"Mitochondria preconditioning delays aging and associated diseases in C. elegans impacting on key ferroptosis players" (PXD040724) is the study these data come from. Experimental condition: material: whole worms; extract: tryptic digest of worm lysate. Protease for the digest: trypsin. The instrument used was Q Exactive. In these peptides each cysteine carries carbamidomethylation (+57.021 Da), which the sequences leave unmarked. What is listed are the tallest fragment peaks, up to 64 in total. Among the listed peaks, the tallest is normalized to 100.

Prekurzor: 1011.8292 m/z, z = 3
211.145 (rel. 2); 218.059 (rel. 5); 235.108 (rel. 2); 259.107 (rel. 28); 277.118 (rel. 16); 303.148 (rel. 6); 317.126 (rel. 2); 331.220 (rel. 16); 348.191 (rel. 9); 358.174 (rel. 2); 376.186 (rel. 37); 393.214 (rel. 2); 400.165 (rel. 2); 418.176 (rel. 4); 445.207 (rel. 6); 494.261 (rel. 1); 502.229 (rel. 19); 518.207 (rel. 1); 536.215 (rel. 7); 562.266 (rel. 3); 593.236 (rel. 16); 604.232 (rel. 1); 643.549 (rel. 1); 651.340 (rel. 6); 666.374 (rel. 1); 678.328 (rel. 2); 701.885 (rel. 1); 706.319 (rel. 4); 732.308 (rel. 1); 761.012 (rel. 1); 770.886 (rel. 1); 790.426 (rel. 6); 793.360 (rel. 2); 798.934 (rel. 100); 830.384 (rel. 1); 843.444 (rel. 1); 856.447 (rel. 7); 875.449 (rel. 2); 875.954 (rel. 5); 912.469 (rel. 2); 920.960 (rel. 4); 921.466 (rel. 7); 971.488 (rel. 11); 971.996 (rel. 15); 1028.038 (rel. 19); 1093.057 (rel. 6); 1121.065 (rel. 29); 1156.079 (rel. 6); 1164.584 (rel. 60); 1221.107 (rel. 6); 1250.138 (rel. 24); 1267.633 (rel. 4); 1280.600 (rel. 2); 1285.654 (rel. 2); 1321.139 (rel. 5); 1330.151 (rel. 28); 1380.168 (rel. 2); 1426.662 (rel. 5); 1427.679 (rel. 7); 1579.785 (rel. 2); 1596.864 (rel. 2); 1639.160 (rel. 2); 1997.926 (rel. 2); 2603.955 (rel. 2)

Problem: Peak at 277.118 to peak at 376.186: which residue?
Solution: Gap: 99.068 | Match: valine (V) | Residue mass: 99.068

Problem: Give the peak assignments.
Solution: y_2 = 331.220 | y_6 = 843.444 | y_8 2+ = 494.261 | y_11 2+ = 651.340 | y_14 = 1596.864 | y_14 2+ = 798.934 | y_15 2+ = 856.447 | y_16 2+ = 920.960 | y_17 2+ = 971.488 | y_18 2+ = 1028.038 | y_20 2+ = 1121.065 | y_21 2+ = 1164.584 | b_2 = 277.118 | b_3 = 376.186 | b_4 = 536.215 | b_5 = 593.236 | b_6 = 706.319 | b_7 = 793.360 | b_23 2+ = 1221.107 | y_14-NH3 2+ = 790.426 | y_16-NH3 2+ = 912.469 | y_21-NH3 2+ = 1156.079 | y_24-NH3 2+ = 1321.139 | b_2-H2O = 259.107 | b_3-H2O = 358.174 | b_4-H2O = 518.207 | a_3 = 348.191 | a_6 = 678.328 | CG internal = 218.059 | VCG internal = 317.126 | CGIS internal = 418.176 | y_16 2+ 13C = 921.466 | y_17 2+ 13C = 971.996

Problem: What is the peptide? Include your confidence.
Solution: [+42.0106]-SFVCGISGELTEDPVVSQVSGHIFDRR
Certainty: 0.99
Other candidates: -